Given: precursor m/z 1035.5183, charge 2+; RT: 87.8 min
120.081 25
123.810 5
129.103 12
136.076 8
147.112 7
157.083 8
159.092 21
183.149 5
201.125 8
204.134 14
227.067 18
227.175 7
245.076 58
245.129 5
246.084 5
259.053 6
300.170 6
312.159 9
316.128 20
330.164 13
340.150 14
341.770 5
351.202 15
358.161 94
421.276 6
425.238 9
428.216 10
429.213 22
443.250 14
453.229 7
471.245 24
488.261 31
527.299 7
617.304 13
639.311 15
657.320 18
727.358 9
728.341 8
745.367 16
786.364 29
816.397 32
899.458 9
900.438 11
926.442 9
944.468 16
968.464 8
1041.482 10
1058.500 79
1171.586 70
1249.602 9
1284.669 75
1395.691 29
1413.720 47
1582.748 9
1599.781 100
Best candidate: EDLIWELLNQAQEHFGK [99%]
Modifications: none | Elemental formula: C94H140N24O29 | Precursor mass error: +0.1 ppm | Matched intensity: 88% | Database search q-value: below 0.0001 | Source protein: Serotransferrin (TF, P02787) | Species: Homo sapiens | Residues whose order the peaks leave open: E1-D2
What each peak is:
  120.08 immonium F
  129.10 y1-H2O
  147.11 y1
  159.09 immonium W
  204.13 y2
  227.07 b2-H2O
  227.18 int(LI)
  245.08 b2
  300.17 int(IW)
  316.13 int(WE)
  330.16 a3
  340.15 b3-H2O
  351.20 y3
  358.16 b3
  429.21 int(IWE)
  443.25 a4
  453.23 b4-H2O
  471.25 b4
  488.26 y4
  617.30 y5
  639.31 b5-H2O
  657.32 b5
  727.36 y6-H2O
  728.34 y6-NH3
  745.37 y6
  786.36 b6
  816.40 y7
  899.46 b7
  926.44 y8-H2O
  944.47 y8
  1041.48 y9-NH3
  1058.50 y9
  1171.59 y10
  1284.67 y11
  1395.69 y12-H2O
  1413.72 y12
  1599.78 y13

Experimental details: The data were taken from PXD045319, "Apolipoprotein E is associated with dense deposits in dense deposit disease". This one is from Homo sapiens. Cleaved with trypsin.